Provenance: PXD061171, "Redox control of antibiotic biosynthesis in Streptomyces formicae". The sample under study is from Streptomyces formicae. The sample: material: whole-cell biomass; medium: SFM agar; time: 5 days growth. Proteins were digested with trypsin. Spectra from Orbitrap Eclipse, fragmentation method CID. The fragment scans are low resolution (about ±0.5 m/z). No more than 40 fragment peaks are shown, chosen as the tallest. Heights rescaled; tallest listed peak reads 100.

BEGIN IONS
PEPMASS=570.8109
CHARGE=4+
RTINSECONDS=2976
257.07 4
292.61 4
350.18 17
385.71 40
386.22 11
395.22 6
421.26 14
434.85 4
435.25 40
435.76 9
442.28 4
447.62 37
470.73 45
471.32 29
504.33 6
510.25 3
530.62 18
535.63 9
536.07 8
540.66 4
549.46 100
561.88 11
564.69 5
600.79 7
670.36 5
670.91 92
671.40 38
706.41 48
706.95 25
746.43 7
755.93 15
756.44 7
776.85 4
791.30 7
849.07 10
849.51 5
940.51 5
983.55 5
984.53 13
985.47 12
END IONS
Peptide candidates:
* (tmtpro)-HAADAVAPYADTAK(tmtpro)DR: 0.99
Modified residues: a TMTpro tag on the N-terminus and a TMTpro tag on K14 | Theoretical neutral mass: 2279.2155 Da | Share of listed intensity explained: 53% | Backbone bonds with an ion: 8 of 15 | Protein match: Cys-tRNA(Pro) deacylase YbaK (KY5_4088c, A0A291QC71) | Residues: 20-35
Peak assignments: {"b2++": 257.07, "b3++": 292.61, "b4++": 350.18, "b5++": 385.71, "b6++": 435.25, "b1": 442.28, "y9+++ or y5++": 447.62, "b7++": 470.73, "y11+++": 504.33, "b8-H2O++": 510.25, "b9++": 600.79, "y9++": 670.91, "y10++": 706.41, "y11++": 755.93, "y12++": 791.30, "y13++": 849.07, "b7": 940.51}